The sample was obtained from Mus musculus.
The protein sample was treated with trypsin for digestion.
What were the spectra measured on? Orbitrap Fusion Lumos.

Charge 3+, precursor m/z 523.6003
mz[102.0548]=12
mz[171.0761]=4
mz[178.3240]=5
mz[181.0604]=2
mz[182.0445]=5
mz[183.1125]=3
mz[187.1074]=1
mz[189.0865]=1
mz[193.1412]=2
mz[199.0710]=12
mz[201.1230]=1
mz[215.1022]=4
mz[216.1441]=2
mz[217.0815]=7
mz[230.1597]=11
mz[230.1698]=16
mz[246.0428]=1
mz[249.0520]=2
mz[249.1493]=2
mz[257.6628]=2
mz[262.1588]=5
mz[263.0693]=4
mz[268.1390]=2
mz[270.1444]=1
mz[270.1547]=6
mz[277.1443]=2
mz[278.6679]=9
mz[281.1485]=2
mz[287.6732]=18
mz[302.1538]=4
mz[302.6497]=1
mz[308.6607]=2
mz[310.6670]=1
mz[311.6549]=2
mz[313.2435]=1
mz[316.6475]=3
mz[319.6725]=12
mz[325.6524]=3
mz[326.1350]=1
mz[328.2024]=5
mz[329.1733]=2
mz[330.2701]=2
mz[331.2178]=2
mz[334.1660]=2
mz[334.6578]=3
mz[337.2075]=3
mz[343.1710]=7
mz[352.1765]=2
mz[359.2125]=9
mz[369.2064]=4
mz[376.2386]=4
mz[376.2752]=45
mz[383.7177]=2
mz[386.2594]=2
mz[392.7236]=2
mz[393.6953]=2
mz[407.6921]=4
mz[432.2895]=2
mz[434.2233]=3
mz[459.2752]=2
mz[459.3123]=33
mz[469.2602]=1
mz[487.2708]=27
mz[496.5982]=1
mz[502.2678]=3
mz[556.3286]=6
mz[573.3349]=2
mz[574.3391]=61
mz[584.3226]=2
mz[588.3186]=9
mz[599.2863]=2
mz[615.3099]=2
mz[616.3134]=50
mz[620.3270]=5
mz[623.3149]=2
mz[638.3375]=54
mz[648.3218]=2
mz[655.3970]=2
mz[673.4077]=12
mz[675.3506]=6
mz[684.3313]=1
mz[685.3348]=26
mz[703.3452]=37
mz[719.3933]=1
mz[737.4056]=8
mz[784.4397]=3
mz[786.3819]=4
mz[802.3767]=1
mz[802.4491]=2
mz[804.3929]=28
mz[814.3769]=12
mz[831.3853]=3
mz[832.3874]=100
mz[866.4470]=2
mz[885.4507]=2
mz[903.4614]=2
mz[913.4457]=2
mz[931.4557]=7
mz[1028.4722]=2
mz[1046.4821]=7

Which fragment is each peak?
376.2752 → y1 +K(tmt)
262.1588 → y2(2+) +M(ox)
638.3375 → y3 +D
319.6725 → y3(2+)
737.4056 → y4 +V
369.2064 → y4(2+)
866.4470 → y5 +E
359.2125 → b1 +(tmt)-E
487.2708 → b2 +Q
616.3134 → b3 +E
703.3452 → b4 +S
832.3874 → b5 +E
931.4557 → b6 +V
1046.4821 → b7 +D
459.3123 → y2-CH4SO
230.1597 → y2-CH4SO(2+)
574.3391 → y3-CH4SO
620.3270 → y3-H2O
287.6732 → y3-CH4SO(2+)
310.6670 → y3-H2O(2+)
673.4077 → y4-CH4SO
719.3933 → y4-H2O
337.2075 → y4-CH4SO(2+)
802.4491 → y5-CH4SO
469.2602 → b2-H2O
599.2863 → b3-NH3
685.3348 → b4-H2O
814.3769 → b5-H2O
913.4457 → b6-H2O
1028.4722 → b7-H2O
331.2178 → a1
459.2752 → a2
588.3186 → a3
675.3506 → a4
804.3929 → a5
903.4614 → a6
502.2678 → precursor-CH4SO(3+)
187.1074 → int. VD-CO
189.0865 → int. ES-CO
199.0710 → int. ES-H2O
215.1022 → int. VD
217.0815 → int. ES
263.0693 → int. DM(ox)
102.0548 → Imm-E
230.1698 → tag ion

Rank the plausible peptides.
(tmt)-EQESEVDM(ox)K(tmt)
Confidence in the match: 0.99
Other possibilities: n/a

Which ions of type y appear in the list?
y1, y2, y3, y4 and y5.

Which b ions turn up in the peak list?
b1, b2, b3, b4, b5, b6 and b7.

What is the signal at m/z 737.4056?
Peak at m/z 737.4056, assigned y4: the last 4 residues (VDMK), charge 1+.

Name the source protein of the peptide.
NADH dehydrogenase [ubiquinone] iron-sulfur protein 8, mitochondrial (Ndufs8, Q8K3J1), residues 43 to 51.